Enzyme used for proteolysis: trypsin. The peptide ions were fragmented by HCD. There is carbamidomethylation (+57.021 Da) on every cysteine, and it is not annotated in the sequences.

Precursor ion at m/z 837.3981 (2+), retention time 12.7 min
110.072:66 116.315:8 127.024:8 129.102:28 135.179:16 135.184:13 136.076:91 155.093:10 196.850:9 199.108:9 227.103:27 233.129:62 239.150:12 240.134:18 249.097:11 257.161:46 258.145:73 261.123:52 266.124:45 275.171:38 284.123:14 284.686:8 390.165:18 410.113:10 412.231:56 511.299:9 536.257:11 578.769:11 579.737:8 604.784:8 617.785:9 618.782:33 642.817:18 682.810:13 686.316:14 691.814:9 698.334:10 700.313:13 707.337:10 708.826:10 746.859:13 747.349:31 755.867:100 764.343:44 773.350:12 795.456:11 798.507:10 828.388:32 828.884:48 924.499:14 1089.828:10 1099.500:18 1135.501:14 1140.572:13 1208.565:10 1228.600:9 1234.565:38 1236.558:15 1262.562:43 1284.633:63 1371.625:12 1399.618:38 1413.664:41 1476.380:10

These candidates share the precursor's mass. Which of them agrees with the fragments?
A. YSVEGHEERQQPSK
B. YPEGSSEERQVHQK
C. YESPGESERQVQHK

Answer: B, YPEGSSEERQVHQK. Matched b and y ions stand at 2 for A, 17 for B and 8 for C.

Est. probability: 0.99
Fragment ions: y2 = 275.171; y3 = 412.231; y4 = 511.299; y6 = 795.456; y7 = 924.499; y9 = 1140.572; y11 = 1284.633; y11^2 = 642.817; y12 = 1413.664; y12^2 = 707.337; y13^2 = 755.867; b2 = 261.123; b3 = 390.165; b11 = 1262.562; b12 = 1399.618; b12^2 = 700.313; b13^2 = 764.343; y1-18 = 129.102; y2-18 = 257.161; y2-17 = 258.145; y12-18^2 = 698.334; y13-18^2 = 746.859; y13-17^2 = 747.349; a2 = 233.129; a11 = 1234.565; a12 = 1371.625; parent-18^2 = 828.388; parent-17^2 = 828.884; int(PE-28) = 199.108; int(PE) = 227.103; int(HQ) = 266.124; int(PEG) = 284.123; immonium H = 110.072; immonium Y = 136.076